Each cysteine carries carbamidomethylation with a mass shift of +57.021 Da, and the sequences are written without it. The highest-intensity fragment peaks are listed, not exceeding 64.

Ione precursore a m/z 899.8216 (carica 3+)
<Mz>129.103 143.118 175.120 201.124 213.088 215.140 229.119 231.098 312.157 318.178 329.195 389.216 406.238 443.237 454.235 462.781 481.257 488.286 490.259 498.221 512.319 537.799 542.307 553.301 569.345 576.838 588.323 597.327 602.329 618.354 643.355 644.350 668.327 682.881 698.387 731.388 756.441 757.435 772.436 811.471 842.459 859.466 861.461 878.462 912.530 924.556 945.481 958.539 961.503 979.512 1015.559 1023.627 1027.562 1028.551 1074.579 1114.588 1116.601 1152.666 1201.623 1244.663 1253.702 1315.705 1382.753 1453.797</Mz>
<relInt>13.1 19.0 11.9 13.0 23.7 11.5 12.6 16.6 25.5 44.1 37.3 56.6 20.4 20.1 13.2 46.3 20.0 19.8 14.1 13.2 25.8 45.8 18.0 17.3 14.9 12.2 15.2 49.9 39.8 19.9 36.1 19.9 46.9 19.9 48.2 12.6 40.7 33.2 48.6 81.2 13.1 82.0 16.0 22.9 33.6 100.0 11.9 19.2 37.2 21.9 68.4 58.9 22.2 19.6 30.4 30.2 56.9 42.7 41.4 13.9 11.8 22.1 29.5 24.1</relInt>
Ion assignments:
| m/z | ion |
|---|---|
| 318.178 | y4 |
| 389.216 | y5 |
| 488.286 | y6 |
| 602.329 | y7 |
| 772.436 | y9 |
| 859.466 | y10 |
| 958.539 | y11 |
| 1015.559 | y12 |
| 1116.601 | y13 |
| 1244.663 | y14 |
| 1315.705 | y15 |
| 1114.588 | y23++ |
| 569.345 | b5 |
| 698.387 | b6 |
| 811.471 | b7 |
| 406.238 | b7++ |
| 924.556 | b8 |
| 462.781 | b8++ |
| 1023.627 | b9 |
| 512.319 | b9++ |
| 1152.666 | b10 |
| 576.838 | b10++ |
| 1382.753 | b12 |
| 1453.797 | b13 |
| 129.103 | y1-H2O |
| 618.354 | b11-H2O++ |
| 682.881 | b12-H2O++ |
| 861.461 | b16-H2O++ |
| 329.195 | a3 |
| 201.124 | internal VE-CO |
| 213.088 | internal ET-H2O |
| 229.119 | internal VE |
| 231.098 | internal ET |
Best candidate: RAELVEIIVETEAQTGVSGINVAGGGK (0.99)
Modifications: none
Monoisotopic mass: 2696.4345 Da
Error: +3.1 ppm
Share of listed intensity explained: 61%
Measured neutral mass: 2696.443 Da
Order not shown by the fragments: R1-L4, T11-E12, G19-I20, G24-K27

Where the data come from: The sample was obtained from Homo sapiens. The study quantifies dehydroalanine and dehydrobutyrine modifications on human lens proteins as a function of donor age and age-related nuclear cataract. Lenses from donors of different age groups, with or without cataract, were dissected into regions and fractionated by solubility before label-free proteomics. Sample details: material: lens fiber cells; extract: urea-insoluble fraction; lens region: outer nucleus. Proteolytic enzyme: trypsin. Spectra were recorded on Q Exactive using HCD fragmentation.